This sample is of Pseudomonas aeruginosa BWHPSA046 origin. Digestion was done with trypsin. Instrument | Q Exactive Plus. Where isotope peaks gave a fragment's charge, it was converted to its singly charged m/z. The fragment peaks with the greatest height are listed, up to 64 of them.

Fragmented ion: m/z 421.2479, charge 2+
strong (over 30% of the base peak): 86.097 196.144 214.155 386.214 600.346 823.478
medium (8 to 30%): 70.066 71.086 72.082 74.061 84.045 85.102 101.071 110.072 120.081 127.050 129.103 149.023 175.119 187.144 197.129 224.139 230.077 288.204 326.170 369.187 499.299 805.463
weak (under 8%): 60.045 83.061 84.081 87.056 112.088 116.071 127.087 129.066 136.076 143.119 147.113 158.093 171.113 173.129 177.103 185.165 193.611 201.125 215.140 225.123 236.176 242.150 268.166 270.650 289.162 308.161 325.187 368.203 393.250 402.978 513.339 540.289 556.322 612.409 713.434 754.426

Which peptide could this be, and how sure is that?
QITLPNR - very strong, 99%

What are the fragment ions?
175.12 → y1
289.16 → y2
386.21 → y3
499.30 → y4
600.35 → y5
713.43 → y6
242.15 → b2
158.09 → y1-17
368.20 → y3-18
369.19 → y3-17
224.14 → b2-18
225.12 → b2-17
325.19 → b3-18
326.17 → b3-17
101.07 → a1
214.16 → a2
187.14 → IT-28 internal
197.13 → IT-18 internal
215.14 → IT internal
70.07 → immonium P
74.06 → immonium T
84.05 → immonium Q-17
86.10 → immonium L/I
87.06 → immonium N
112.09 → immonium R-17

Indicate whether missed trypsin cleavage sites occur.
None.

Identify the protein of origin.
Oxidoreductase (GNQ48_05810, A0A233T453), residues 12 to 18; the same sequence is also encoded elsewhere (other genes: 8).